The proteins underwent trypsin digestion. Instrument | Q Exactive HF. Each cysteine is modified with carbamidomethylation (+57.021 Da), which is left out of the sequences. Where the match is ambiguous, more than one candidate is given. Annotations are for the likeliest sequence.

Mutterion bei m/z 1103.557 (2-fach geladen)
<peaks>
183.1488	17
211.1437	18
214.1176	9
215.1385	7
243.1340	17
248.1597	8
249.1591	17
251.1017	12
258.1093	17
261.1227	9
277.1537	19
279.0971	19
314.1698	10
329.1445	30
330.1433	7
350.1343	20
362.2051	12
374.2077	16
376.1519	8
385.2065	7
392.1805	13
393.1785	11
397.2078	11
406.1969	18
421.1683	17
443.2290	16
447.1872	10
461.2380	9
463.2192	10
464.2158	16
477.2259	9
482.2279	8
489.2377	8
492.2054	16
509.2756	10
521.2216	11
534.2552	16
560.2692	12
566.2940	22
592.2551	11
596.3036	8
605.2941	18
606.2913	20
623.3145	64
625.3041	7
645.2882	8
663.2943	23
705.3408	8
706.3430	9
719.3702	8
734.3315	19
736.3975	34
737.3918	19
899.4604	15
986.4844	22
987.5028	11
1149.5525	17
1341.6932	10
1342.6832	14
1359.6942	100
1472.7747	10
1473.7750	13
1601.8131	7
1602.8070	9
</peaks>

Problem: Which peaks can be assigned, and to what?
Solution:
ion	m/z
y2 +TK	248.16
y3 +N	362.21
y4 +F	509.28
y5 +G	566.29
y6 +G	623.31
y7 +L	736.40
y8 +Y	899.46
y9 +S	986.48
y10 +Y	1149.55
y12 +PL	1359.69
y13 +I	1472.77
y14 +E	1601.81
b3 +AAA	214.12
b4 +D	329.14
b5 +Y	492.21
b6 +L	605.29
b7 +E	734.33
y6-NH3	606.29
y7-NH3	719.37
y12-H2O	1341.69
y12-NH3	1342.68
a5	464.22
a7	706.34
internal IP-CO	183.15
internal IP	211.14
internal LE-CO	215.14
internal LE	243.13
internal YL-CO	249.16
internal YS	251.10
internal AAD	258.11
internal YL	277.15
internal DY	279.10
internal ADY	350.13
internal PLY	374.21
internal DYL	392.18
internal YLE	406.20
internal AADY	421.17
internal PLYS	461.24
internal ADYL	463.22
internal DYLE	521.22
y13 13C	1473.78
y14 13C	1602.81

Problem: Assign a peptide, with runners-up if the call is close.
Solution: AAADYLEIPLYSYLGGFNTK [99%]

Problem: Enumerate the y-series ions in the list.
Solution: y2, y3, y4, y5, y6, y7, y8, y9, y10, y12, y13 and y14.

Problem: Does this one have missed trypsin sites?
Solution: Zero missed sites.

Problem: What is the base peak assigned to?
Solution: The peak at m/z 1359.6942 is the ion y12, which here means the last 12 residues (PLYSYLGGFNTK), charge 1+.